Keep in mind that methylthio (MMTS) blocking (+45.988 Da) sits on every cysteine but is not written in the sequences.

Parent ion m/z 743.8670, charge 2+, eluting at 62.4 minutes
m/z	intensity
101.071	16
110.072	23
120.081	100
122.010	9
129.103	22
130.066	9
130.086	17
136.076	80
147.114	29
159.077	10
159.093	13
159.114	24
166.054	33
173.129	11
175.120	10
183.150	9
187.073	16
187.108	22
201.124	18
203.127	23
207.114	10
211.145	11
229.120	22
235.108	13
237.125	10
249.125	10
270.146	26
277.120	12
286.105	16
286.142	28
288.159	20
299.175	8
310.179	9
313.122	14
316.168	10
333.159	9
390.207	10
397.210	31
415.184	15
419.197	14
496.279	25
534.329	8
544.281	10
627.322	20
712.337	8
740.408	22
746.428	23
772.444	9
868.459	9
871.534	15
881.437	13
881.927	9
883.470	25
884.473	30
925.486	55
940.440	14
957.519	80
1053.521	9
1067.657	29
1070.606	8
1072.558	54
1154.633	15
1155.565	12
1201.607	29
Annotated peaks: y1 +K at 147.11, y2 +Y at 310.18, y3 +S at 397.21, y4 +V at 496.28, y5 +M at 627.32, y6 +L at 740.41, y7 +Q at 868.46, y8 +G at 925.49, y9 +F at 1072.56, y10 +E at 1201.61, b2 +AD at 187.07, b3 +V at 286.14, b4 +E at 415.18, y1-H2O at 129.10, y1-NH3 at 130.09, a2 at 159.08, VS-CO internal at 159.11, VS internal at 187.11, VE-CO internal at 201.12, VE internal at 229.12, EF-CO internal at 249.13, EF internal at 277.12, GQL internal at 299.18, FGQ internal at 333.16, immonium Q at 101.07, immonium F at 120.08, immonium Y at 136.08
Peptide call: ADVEFGQLMVSYK
Certainty: 99%
PTMs: none
Molecular formula: C67H103N15O21S
Theoretical neutral mass: 1485.7174 Da
Precursor mass error: +1.4 ppm
Share of listed intensity explained: 54%
Bond coverage: 11 of 12
Source protein: Ribosome-releasing factor 2, mitochondrial (MEF2, P39677)
Position in protein: 537-549
Order taken from the database: A1-D2

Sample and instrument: Sampled organism(s): Saccharomyces cerevisiae. The sample: material: mitochondria; method: Orbitrap Exploris 480, DDA positive mode. The digest was prepared with trypsin.